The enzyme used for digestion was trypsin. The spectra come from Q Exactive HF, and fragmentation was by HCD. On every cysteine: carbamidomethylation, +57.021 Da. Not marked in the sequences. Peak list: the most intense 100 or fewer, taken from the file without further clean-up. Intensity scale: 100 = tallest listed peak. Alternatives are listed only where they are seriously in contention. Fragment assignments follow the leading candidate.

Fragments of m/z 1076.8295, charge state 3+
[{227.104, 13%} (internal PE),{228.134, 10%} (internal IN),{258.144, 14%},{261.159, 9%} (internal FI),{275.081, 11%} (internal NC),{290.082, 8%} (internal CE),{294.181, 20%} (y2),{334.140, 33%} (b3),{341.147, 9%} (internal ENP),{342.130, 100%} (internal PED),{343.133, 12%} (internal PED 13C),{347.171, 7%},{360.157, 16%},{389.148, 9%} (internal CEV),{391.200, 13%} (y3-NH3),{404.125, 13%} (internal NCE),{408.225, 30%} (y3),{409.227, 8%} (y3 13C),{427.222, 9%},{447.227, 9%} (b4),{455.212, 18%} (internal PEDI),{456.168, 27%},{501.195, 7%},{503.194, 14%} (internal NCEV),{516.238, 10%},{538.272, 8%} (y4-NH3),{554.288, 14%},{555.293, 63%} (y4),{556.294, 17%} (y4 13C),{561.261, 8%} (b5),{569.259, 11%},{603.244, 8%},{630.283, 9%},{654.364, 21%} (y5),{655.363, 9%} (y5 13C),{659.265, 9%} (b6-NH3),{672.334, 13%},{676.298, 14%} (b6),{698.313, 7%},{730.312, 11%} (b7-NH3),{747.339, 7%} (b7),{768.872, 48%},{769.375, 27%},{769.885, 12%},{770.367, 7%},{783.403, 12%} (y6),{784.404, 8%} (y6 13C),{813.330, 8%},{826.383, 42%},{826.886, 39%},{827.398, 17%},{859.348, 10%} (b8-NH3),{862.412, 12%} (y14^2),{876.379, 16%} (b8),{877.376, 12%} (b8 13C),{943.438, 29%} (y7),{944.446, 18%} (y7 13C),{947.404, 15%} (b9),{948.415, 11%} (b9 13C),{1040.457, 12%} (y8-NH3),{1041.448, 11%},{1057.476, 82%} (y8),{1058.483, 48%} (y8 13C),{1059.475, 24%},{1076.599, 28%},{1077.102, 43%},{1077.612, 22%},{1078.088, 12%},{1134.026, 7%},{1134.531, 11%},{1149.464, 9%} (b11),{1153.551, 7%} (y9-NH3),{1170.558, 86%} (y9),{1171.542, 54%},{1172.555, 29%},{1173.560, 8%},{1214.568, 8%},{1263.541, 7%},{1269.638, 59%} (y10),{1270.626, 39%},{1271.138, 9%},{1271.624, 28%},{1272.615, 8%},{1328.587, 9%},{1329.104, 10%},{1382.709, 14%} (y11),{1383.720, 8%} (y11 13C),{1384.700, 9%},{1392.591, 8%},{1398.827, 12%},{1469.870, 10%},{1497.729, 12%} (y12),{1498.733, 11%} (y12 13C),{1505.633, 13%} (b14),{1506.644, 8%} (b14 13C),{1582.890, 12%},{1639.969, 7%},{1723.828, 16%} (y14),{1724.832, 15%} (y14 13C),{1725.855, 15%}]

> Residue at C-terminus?
Lysine [K].

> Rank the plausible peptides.
ADFINDAEASDLENPEDIVINCEVFNFK - 99%

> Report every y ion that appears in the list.
y2, y3, y4, y5, y6, y7, y8, y9, y10, y11, y12 and y14.

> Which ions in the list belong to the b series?
b3, b4, b5, b6, b7, b8, b9, b11 and b14.

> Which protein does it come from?
Histidine-rich glycoprotein (A0A8D1ISJ5), residues 220 to 247; it is shared, with other genes numbering 10.